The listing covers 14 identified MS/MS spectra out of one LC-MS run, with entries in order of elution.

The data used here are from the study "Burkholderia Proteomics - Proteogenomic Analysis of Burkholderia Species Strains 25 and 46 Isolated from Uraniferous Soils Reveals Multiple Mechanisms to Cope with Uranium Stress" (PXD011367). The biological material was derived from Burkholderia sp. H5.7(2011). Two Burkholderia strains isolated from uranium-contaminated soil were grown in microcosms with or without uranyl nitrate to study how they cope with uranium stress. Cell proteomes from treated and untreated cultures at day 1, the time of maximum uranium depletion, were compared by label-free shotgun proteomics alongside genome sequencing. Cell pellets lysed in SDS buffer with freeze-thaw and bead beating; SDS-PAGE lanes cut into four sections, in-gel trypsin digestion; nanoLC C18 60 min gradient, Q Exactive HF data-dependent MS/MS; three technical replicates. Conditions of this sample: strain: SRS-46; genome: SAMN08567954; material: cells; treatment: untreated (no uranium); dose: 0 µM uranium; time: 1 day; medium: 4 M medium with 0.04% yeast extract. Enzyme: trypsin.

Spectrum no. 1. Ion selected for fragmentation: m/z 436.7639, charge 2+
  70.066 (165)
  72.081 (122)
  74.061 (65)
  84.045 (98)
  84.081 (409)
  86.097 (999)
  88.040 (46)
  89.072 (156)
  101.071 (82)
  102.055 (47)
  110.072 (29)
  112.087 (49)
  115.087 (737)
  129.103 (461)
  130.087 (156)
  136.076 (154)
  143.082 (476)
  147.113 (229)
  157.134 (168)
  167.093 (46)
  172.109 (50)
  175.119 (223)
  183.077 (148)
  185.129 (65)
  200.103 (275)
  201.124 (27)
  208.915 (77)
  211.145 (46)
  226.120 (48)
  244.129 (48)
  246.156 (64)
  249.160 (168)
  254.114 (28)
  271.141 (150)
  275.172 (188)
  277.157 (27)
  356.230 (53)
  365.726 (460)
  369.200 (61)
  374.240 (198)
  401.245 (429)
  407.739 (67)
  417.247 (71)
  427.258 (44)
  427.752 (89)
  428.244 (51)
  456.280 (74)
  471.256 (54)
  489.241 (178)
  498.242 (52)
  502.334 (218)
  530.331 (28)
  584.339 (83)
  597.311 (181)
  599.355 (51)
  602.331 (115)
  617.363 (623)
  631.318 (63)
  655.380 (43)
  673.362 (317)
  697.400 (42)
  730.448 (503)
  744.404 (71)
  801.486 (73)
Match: AALDKVGAK
Confidence: 0.99
Observed mass: 871.513 Da
Explained peaks: imm. V (72.081), imm. K-NH3 (84.081), imm. L/I (86.097), imm. D (88.040), a(2) (115.087), y(1)-H2O (129.103), y(1)-NH3 (130.087), b(2) (143.082), y(1) (147.113), internal AL-CO (157.134), internal AL (185.129), y(2)-NH3 (201.124), internal DK (244.129), y(3) (275.172), y(4)-H2O (356.230), y(7)++ (365.726), y(4) (374.240), y(8)++ (401.245), internal LDKV (456.280), y(5) (502.334), y(6)-H2O (599.355), y(6) (617.363), b(7) (655.380), y(7) (730.448), y(8) (801.486)

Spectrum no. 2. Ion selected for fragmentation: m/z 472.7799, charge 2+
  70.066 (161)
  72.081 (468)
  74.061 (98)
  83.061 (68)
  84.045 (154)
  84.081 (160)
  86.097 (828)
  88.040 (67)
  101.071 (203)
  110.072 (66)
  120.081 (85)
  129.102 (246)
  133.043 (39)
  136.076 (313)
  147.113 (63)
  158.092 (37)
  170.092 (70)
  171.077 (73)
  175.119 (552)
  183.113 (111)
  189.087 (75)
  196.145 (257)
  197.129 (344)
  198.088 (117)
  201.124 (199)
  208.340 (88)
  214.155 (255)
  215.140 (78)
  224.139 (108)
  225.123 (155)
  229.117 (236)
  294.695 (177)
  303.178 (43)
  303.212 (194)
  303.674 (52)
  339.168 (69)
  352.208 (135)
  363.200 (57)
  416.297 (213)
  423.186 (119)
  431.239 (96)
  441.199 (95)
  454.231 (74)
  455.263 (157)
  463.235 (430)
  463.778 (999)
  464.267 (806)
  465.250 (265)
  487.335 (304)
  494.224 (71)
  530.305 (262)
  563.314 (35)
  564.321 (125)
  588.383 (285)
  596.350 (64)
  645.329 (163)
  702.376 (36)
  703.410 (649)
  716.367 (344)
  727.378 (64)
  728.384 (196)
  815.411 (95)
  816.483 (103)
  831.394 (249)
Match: QLDTAIKR
Confidence: 0.99
Observed mass: 943.545 Da
Explained peaks: imm. T (74.061), imm. Q-NH3 (84.045), imm. K-NH3 (84.081), imm. L/I (86.097), imm. D (88.040), a(1) (101.071), y(1)-NH3 (158.092), y(1) (175.119), internal LD-CO (201.124), a(2) (214.155), b(2)-H2O (224.139), b(2)-NH3 (225.123), internal LD (229.117), y(5)++ (294.695), y(2) (303.212), b(3)-H2O (339.168), y(6)++ (352.208), y(3) (416.297), b(4)-NH3 (441.199), precursor-H2O++ (463.778), precursor-NH3++ (464.267), y(4) (487.335), y(5) (588.383), y(6) (703.410)

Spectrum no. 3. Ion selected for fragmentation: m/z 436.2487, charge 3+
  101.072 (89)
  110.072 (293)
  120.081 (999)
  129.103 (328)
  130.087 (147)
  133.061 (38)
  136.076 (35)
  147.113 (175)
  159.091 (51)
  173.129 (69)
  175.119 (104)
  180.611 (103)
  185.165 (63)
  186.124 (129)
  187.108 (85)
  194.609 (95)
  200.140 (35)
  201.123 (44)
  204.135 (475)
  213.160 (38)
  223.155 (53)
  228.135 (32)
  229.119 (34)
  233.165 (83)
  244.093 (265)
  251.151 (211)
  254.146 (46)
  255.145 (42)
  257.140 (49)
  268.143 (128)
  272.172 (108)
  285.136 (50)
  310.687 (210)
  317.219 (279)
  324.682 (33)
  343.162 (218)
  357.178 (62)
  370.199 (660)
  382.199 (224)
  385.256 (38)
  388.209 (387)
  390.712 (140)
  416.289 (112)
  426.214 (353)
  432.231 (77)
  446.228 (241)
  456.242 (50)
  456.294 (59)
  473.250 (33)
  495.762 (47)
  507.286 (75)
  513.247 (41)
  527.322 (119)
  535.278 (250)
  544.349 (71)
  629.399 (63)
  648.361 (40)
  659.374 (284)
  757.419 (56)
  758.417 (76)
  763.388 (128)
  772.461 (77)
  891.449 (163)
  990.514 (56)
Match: HLHFIDQVIGK
Confidence: 0.99
Observed mass: 1305.724 Da
Explained peaks: imm. Q (101.072), imm. H (110.072), imm. F (120.081), y(1)-H2O (129.103), y(1)-NH3 (130.087), y(1) (147.113), internal VI-CO (185.165), y(2)-H2O (186.124), y(2)-NH3 (187.108), b(3)++ (194.609), internal QV-CO (200.140), internal ID-CO (201.123), y(2) (204.135), internal VI (213.160), a(2) (223.155), internal QV (228.135), internal ID (229.119), internal DQ (244.093), b(2) (251.151), internal HF-CO (257.140), b(4)++ (268.143), internal HF (285.136), y(3) (317.219), b(5)++ (324.682), internal DQV (343.162), internal IDQ (357.178), b(3)-H2O (370.199), b(6)++ (382.199), b(3) (388.209), y(4) (416.289), b(7)++ (446.228), b(8)++ (495.762), a(4) (507.286), internal HFID (513.247), y(5)-NH3 (527.322), b(4) (535.278), y(5) (544.349), b(5) (648.361), y(6) (659.374), b(6) (763.388), y(7) (772.461), b(7) (891.449), b(8) (990.514)

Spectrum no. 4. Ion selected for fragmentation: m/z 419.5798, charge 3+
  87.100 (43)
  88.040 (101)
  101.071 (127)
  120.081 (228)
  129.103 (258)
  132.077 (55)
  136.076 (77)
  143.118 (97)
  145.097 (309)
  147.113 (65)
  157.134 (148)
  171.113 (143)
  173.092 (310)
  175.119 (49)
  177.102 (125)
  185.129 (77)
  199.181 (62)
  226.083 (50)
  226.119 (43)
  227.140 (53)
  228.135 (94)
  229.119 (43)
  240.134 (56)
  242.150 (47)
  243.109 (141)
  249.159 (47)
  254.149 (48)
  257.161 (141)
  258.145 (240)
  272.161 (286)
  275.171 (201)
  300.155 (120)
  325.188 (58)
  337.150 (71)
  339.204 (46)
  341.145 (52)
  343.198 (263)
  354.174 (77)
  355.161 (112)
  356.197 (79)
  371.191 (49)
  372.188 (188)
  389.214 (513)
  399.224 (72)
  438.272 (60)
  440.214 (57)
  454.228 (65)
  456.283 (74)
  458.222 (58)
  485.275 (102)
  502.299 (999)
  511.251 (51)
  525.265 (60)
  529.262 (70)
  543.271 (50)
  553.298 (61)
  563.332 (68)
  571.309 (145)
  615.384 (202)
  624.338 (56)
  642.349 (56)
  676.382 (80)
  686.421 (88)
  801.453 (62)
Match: TAVALDAIINQK
Confidence: 0.99
Observed mass: 1255.718 Da
Explained peaks: imm. D (88.040), imm. Q (101.071), y(1)-H2O (129.103), internal AV-CO (143.118), a(2) (145.097), y(1) (147.113), internal AL-CO (157.134), internal AV (171.113), b(2) (173.092), internal AL (185.129), internal IN (228.135), internal LD (229.119), internal AVA (242.150), internal NQ (243.109), b(3)-H2O (254.149), y(2)-H2O (257.161), y(2)-NH3 (258.145), b(3) (272.161), y(2) (275.171), internal ALD (300.155), b(4)-H2O (325.188), b(4) (343.198), internal ALDA (371.191), y(3)-NH3 (372.188), y(3) (389.214), internal VALD (399.224), b(5)-H2O (438.272), b(5) (456.283), y(4)-NH3 (485.275), y(4) (502.299), b(6)-H2O (553.298), b(6) (571.309), y(5) (615.384), b(7)-H2O (624.338), b(7) (642.349), y(6) (686.421), y(7) (801.453)

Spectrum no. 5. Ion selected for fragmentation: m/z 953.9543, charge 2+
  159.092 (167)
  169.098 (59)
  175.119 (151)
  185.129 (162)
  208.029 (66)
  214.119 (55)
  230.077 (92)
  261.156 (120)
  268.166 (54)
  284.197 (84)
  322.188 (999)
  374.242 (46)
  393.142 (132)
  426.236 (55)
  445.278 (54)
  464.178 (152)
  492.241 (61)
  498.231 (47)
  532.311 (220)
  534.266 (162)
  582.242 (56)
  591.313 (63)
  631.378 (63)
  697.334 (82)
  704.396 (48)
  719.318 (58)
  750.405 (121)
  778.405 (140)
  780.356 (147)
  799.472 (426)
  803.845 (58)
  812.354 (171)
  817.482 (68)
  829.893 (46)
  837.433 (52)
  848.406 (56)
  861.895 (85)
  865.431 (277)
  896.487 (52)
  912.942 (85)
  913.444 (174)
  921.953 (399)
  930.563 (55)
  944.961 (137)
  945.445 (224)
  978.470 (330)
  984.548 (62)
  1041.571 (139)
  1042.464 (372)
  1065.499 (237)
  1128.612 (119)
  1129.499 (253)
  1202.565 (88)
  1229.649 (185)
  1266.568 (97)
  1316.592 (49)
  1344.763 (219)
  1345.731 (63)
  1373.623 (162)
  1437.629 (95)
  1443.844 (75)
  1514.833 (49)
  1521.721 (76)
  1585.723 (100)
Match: LAVWGNHSPTM(ox)YPDFR
Confidence: 0.99
Observed mass: 1905.894 Da
Explained peaks: imm. W (159.092), y(1) (175.119), b(2) (185.129), b(3) (284.197), y(2) (322.188), y(4) (534.266), y(5) (697.334), y(12)++ (719.318), a(7) (750.405), b(7) (778.405), y(13)-CH4SO++ (780.356), y(13)-NH3++ (803.845), y(13)++ (812.354), y(14)-CH4SO++ (829.893), a(8) (837.433), b(8)-NH3 (848.406), y(14)++ (861.895), b(8) (865.431), precursor-CH4SO++ (921.953), precursor-H2O++ (944.961), precursor-NH3++ (945.445), y(8)-CH4SO (978.470), y(8) (1042.464), y(9)-CH4SO (1065.499), y(9) (1129.499), y(10)-CH4SO (1202.565), y(10) (1266.568), b(12) (1373.623), y(12) (1437.629), b(14)-CH4SO (1521.721), b(14) (1585.723)
Another precursor seems to contribute: VNNSTLGGGAWGDNSTVTSGGQPAVSAINK, charge 3, m/z 953.80; its peaks: b(2) (214.119), y(2) (261.156), y(3) (374.242), y(4) (445.278), y(5) (532.311), y(6) (631.378), y(8) (799.472), y(10) (984.548), y(11) (1041.571), y(13) (1229.649)

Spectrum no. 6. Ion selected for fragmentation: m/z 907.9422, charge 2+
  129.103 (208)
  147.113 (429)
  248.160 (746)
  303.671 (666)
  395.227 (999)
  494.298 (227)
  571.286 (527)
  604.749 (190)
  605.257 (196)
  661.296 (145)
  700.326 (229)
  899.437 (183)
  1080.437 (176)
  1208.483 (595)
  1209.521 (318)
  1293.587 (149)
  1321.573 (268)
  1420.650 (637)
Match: RGELDEYGC(cam)QIVFTK
Confidence: 0.99
Observed mass: 1813.870 Da
Explained peaks: y(1)-H2O (129.103), y(1) (147.113), y(2) (248.160), y(3) (395.227), y(4) (494.298), b(5) (571.286), b(10)++ (604.749), b(11)++ (661.296), b(6) (700.326), precursor-NH3++ (899.437), b(9) (1080.437), b(10) (1208.483), a(11) (1293.587), b(11) (1321.573), b(12) (1420.650)

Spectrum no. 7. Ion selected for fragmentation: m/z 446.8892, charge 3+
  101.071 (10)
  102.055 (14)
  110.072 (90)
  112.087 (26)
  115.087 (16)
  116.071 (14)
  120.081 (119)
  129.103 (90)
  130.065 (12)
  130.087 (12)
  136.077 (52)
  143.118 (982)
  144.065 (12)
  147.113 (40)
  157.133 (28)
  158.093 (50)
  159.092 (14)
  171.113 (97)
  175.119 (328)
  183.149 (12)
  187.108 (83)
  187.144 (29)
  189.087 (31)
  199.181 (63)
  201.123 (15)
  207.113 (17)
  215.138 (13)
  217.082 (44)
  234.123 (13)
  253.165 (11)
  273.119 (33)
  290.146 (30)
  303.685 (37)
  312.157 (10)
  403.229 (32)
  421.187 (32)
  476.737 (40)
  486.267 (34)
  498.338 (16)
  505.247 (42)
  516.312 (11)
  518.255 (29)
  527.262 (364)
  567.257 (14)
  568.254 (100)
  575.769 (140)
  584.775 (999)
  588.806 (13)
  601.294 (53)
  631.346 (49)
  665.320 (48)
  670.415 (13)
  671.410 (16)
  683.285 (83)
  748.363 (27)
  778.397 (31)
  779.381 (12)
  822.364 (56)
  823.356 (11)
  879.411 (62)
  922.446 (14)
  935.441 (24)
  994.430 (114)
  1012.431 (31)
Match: GIDTLRDFMDR
Confidence: 0.99
Observed mass: 1337.646 Da
Explained peaks: imm. R-NH3 (112.087), imm. F (120.081), a(2) (143.118), y(1)-NH3 (158.093), b(2) (171.113), y(1) (175.119), internal TL-CO (187.144), internal DT-CO (189.087), internal TL (215.138), internal DT (217.082), y(2)-NH3 (273.119), y(2) (290.146), y(3) (421.187), y(7)++ (476.737), internal DTLR (486.267), y(8)-H2O++ (518.255), y(8)++ (527.262), y(4) (568.254), y(9)-H2O++ (575.769), y(9)++ (584.775), y(5) (683.285), y(6)-NH3 (822.364), y(7)-NH3 (935.441)

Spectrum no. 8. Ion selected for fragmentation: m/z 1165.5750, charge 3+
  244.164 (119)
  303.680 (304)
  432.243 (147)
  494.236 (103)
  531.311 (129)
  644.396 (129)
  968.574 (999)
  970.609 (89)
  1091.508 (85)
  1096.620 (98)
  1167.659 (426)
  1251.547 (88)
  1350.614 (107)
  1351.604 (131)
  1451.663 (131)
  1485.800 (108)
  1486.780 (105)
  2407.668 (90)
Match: DIQHPVSGDTSGGVTAGGGTGSANGFAQPNILVSTPK
Confidence: 0.90
Observed mass: 3493.703 Da
Explained peaks: y(2) (244.164), y(4) (432.243), b(4) (494.236), y(5) (531.311), y(6) (644.396), y(9) (968.574), y(10) (1096.620), y(11) (1167.659), b(13) (1251.547), b(14) (1350.614), b(15) (1451.663), y(14) (1485.800)

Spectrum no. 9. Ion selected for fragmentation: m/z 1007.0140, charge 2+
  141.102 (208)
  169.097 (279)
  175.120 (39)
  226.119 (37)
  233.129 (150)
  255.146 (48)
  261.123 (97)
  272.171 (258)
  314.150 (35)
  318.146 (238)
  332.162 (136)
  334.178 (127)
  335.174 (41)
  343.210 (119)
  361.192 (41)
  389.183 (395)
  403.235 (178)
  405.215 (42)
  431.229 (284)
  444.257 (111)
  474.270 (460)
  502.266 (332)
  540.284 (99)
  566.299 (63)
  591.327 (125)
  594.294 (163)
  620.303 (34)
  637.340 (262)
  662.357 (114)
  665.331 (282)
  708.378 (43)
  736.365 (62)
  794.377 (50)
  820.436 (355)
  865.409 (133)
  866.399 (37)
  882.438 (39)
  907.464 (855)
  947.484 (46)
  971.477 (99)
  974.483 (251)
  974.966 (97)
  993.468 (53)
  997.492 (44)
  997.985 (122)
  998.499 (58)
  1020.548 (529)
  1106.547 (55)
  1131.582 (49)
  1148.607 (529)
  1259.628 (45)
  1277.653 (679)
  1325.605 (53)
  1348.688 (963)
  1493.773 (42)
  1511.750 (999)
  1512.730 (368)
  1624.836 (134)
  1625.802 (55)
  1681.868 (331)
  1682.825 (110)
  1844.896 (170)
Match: APYGLYAEQLSGTAFTAPR
Confidence: 0.99
Observed mass: 2012.013 Da
Explained peaks: a(2) (141.102), b(2) (169.097), y(1) (175.120), internal PY-CO (233.129), y(2)-NH3 (255.146), internal PY (261.123), y(2) (272.171), b(3)-H2O (314.150), internal PYG (318.146), b(3) (332.162), internal YGL (334.178), y(3) (343.210), b(4) (389.183), internal GLYA (405.215), internal PYGL (431.229), y(4) (444.257), a(5) (474.270), b(5) (502.266), y(11)-NH3++ (566.299), y(5) (591.327), internal PYGLY (594.294), a(6) (637.340), y(6) (662.357), b(6) (665.331), b(7) (736.365), y(8) (820.436), b(8) (865.409), y(9) (907.464), b(9) (993.468), precursor-NH3++ (998.499), y(10) (1020.548), b(10) (1106.547), y(11)-NH3 (1131.582), y(11) (1148.607), y(12)-H2O (1259.628), y(12) (1277.653), y(13) (1348.688), y(14) (1511.750), y(15) (1624.836), y(16) (1681.868)

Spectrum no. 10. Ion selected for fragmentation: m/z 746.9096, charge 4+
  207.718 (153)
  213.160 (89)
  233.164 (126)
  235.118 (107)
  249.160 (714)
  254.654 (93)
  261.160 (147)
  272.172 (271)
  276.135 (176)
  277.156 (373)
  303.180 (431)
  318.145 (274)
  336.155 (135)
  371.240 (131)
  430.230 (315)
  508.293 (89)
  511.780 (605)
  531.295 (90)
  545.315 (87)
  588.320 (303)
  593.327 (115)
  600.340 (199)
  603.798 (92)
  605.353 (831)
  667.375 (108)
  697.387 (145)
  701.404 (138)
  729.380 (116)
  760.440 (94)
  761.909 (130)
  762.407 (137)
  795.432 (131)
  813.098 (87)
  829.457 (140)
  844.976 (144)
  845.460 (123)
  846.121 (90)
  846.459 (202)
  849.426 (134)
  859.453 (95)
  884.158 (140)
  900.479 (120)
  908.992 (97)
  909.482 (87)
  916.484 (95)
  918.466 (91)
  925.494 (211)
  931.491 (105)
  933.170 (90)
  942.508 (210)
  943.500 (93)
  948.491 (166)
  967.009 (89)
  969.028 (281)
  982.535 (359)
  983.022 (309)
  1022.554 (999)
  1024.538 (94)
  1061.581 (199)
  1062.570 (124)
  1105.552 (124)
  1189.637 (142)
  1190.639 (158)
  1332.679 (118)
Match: TSFLVDSLGKPVFAPHVQIVEDPHVPR
Confidence: 0.98
Observed mass: 2983.609 Da
Explained peaks: y(4)++ (254.654), y(2) (272.172), y(5)++ (303.180), b(3)-H2O (318.145), b(3) (336.155), y(3) (371.240), y(11)+++ (430.230), y(4) (508.293), y(9)++ (531.295), y(5)-NH3 (588.320), y(5) (605.353), y(13)++ (761.909), y(13)++ isotope (762.407), y(22)+++ (813.098), y(23)+++ (846.121), y(23)+++ isotope (846.459), y(7) (849.426), y(8) (948.491), y(17)++ (969.028), y(9) (1061.581), y(10) (1189.637), b(22)++ (1190.639)

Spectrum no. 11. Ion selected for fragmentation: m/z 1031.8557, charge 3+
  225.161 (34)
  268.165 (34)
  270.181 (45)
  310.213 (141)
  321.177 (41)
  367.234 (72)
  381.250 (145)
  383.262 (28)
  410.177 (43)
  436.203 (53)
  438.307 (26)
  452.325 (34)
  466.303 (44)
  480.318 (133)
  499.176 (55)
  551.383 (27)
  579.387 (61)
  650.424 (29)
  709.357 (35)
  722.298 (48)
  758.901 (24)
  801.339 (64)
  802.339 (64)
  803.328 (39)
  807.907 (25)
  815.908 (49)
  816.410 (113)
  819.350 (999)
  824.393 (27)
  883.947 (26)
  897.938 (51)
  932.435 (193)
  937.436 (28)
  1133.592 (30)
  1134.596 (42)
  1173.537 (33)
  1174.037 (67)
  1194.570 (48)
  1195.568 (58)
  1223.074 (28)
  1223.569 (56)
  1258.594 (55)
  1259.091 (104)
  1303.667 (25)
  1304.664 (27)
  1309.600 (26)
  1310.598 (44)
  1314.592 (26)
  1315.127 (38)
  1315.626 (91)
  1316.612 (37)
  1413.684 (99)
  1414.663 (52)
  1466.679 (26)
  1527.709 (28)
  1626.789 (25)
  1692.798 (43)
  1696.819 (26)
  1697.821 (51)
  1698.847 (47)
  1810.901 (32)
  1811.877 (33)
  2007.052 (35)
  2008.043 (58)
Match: LGVPVIAVVDTNHSPEGVDYVIPGNDDSSK
Confidence: 0.90
Observed mass: 3092.545 Da
Explained peaks: internal IPG (268.165), b(3) (270.181), internal PVI (310.213), y(3) (321.177), b(4) (367.234), internal PVIA (381.250), y(8)++ (410.177), y(4) (436.203), a(5) (438.307), b(5) (466.303), internal PVIAV (480.318), internal PGNDD (499.176), b(6) (579.387), b(7) (650.424), y(7) (722.298), y(8)-H2O (801.339), y(8)-H2O isotope (802.339), y(8) (819.350), y(9) (932.435), y(11) (1194.570), y(11) isotope (1195.568), y(12) (1309.600)

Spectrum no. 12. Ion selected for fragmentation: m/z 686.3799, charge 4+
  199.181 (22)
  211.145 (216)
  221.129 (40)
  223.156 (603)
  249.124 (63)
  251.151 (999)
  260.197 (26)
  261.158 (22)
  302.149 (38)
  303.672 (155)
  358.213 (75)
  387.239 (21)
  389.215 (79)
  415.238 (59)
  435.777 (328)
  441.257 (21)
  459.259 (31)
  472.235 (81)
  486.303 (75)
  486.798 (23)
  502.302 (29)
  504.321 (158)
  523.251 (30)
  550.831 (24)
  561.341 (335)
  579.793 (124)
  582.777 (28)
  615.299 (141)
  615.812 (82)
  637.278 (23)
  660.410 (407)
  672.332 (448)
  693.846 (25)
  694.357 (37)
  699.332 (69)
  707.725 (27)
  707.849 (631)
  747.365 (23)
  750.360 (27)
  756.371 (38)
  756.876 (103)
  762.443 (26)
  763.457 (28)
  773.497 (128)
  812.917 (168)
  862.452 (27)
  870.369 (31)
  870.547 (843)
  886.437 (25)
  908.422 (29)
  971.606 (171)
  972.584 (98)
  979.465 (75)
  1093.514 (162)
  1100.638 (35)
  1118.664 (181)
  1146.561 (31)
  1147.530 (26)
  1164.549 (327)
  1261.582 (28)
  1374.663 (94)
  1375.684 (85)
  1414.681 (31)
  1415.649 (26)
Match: HLPEMAAHTGLANAPIFTPIVGPFLK
Confidence: 0.99
Observed mass: 2741.490 Da
Explained peaks: internal LP (211.145), internal FT-CO (221.129), a(2) (223.156), internal FT (249.124), b(2) (251.151), y(2) (260.197), internal IF (261.158), internal GPF (302.149), internal PIF (358.213), internal GPFL (415.238), y(8)++ (435.777), internal PIFT (459.259), b(14)+++ (472.235), y(9)++ (486.303), y(4) (504.321), b(10)++ (523.251), y(10)-H2O++ (550.831), y(5) (561.341), b(11)++ (579.793), b(12)++ (615.299), internal PEMAAH (637.278), y(6) (660.410), b(13)++ (672.332), b(14)-NH3++ (699.332), b(14)++ (707.849), b(15)-H2O++ (747.365), b(7) (750.360), b(15)++ (756.371), y(7) (773.497), b(16)++ (812.917), y(8) (870.547), y(9) (971.606), y(10)-H2O (1100.638), y(10) (1118.664), b(14) (1414.681)

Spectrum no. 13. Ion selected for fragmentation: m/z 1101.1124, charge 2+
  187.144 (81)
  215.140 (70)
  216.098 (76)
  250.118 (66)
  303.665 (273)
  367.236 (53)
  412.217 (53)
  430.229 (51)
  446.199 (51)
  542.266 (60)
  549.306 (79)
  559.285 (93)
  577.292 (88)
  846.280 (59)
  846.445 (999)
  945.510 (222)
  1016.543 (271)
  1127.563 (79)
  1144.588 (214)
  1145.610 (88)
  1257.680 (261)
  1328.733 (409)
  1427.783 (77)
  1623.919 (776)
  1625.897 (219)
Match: TLSQFPVVALQAVPEAGIFGR isolated at M+1
Confidence: 0.90
Observed mass: 2200.210 Da (M+1 peak)
Explained peaks: a(2) (187.144), b(2) (215.140), internal SQ (216.098), b(4)-H2O (412.217), b(4) (430.229), y(5) (549.306), b(5)-H2O (559.285), b(5) (577.292), y(8) (846.445), y(9) (945.510), y(10) (1016.543), y(11)-NH3 (1127.563), y(11) (1144.588), y(12) (1257.680), y(13) (1328.733), y(14) (1427.783), y(16) (1623.919)

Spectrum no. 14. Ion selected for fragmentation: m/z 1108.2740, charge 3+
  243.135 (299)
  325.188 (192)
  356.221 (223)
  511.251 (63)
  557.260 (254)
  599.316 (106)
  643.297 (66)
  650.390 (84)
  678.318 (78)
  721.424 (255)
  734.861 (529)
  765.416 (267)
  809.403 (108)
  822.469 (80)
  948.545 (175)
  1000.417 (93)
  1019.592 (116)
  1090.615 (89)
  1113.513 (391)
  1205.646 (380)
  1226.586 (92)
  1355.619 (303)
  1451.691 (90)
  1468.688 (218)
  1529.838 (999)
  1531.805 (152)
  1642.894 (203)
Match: EILPDSTLEGDANLLVLPNIDAANIAYNLLK
Confidence: 0.90
Observed mass: 3321.800 Da
Explained peaks: b(2) (243.135), internal LPN (325.188), b(3) (356.221), internal PNIDA (511.251), y(5) (650.390), y(6) (721.424), y(14)++ (765.416), y(8) (948.545), y(9) (1019.592), y(10) (1090.615), y(11) (1205.646), b(13) (1355.619), b(14)-NH3 (1451.691), b(14) (1468.688), y(14) (1529.838), y(29)-H2O++ (1531.805), y(15) (1642.894)